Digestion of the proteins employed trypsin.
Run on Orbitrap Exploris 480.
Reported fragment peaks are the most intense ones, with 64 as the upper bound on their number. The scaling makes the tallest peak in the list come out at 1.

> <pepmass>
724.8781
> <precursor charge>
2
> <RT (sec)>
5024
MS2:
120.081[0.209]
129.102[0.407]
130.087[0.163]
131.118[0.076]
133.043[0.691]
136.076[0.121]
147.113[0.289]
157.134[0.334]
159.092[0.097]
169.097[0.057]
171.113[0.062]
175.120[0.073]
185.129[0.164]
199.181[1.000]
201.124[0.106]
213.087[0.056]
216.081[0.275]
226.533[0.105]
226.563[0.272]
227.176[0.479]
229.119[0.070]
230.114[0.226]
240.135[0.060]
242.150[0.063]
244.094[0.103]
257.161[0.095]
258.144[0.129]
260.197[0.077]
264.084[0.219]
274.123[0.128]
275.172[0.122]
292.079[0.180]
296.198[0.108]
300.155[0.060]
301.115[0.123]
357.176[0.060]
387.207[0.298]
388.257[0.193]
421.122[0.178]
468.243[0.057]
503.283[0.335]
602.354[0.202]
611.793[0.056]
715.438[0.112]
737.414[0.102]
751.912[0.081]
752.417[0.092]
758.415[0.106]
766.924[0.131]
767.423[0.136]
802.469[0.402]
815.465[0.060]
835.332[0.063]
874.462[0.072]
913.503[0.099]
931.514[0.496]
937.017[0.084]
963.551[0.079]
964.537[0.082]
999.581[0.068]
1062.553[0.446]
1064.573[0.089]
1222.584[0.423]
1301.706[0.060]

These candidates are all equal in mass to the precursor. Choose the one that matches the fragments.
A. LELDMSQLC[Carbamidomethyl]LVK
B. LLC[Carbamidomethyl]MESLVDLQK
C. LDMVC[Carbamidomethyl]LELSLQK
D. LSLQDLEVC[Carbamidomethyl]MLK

Answer: B

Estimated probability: 0.99
Peak assignments: {"129.102": "y1-H2O", "130.087": "y1-NH3", "133.043": "immonium C(cam)", "147.113": "y1", "199.181": "a2", "201.124": "internal SL", "227.176": "b2", "229.119": "internal DL", "242.150": "internal LQ", "257.161": "y2-H2O", "258.144": "y2-NH3", "264.084": "internal C[Carbamidomethyl]M-CO", "274.123": "internal LC[Carbamidomethyl]", "275.172": "y2", "292.079": "internal C[Carbamidomethyl]M", "357.176": "internal DLQ", "387.207": "b3", "388.257": "y3", "421.122": "internal C[Carbamidomethyl]ME", "503.283": "y4", "602.354": "y5", "611.793": "y10++", "715.438": "y6", "802.469": "y7", "913.503": "y8-H2O", "931.514": "y8", "1062.553": "y9", "1222.584": "y10"}